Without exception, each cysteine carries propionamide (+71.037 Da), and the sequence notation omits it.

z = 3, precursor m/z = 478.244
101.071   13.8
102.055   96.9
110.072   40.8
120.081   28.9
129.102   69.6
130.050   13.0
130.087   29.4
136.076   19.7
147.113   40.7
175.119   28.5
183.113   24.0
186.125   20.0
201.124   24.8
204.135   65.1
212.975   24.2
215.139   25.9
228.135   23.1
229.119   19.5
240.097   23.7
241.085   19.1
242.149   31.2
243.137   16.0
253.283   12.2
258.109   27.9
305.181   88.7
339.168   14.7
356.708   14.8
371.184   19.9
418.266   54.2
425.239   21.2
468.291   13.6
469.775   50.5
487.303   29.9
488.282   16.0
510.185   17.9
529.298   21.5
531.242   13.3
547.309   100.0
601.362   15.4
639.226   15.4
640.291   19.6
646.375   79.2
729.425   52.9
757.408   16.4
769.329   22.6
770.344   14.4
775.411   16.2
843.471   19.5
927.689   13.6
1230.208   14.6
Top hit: IQEEGTEVELTGK
P(correct): 99%
Monoisotopic mass: 1431.7093 Da | Share of listed intensity explained: 60% | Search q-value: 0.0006 | Organism: Bos taurus | Neutral mass: 1431.710 Da | Stretches of unproven order: I1-Q2, E3-T6
Peak annotations: y1+ at 147.113; y2+ at 204.135; y3+ at 305.181; y4+ at 418.266; y5+ at 547.309; y6+ at 646.375; y7+ at 775.411; b2+ at 242.149; y1-H2O+ at 129.102; y1-NH3+ at 130.087; y2-H2O+ at 186.125; y4-NH3++ at 201.124; y5-H2O+ at 529.298; y7-H2O+ at 757.408; b6-H2O+ at 640.291; b7-H2O+ at 769.329; internal LT at 215.139; internal EV at 229.119; internal QE-H2O at 240.097; internal QE at 258.109; immonium Q at 101.071; immonium E at 102.055

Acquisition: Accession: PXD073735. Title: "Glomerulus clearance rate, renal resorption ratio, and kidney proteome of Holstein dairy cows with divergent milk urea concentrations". The sample is from Bos taurus. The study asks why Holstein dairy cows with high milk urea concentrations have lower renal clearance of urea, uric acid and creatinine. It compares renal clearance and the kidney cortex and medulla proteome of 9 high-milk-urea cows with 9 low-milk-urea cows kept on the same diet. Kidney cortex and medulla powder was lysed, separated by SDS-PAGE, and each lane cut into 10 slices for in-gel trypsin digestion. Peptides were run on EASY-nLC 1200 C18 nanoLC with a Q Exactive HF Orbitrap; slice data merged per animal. Conditions of this sample: strain: German Holstein; material: kidney cortex and medulla; medium: total mixed ration, 15% crude protein. Proteolysis: trypsin. Measurements were performed with Q Exactive HF as the instrument.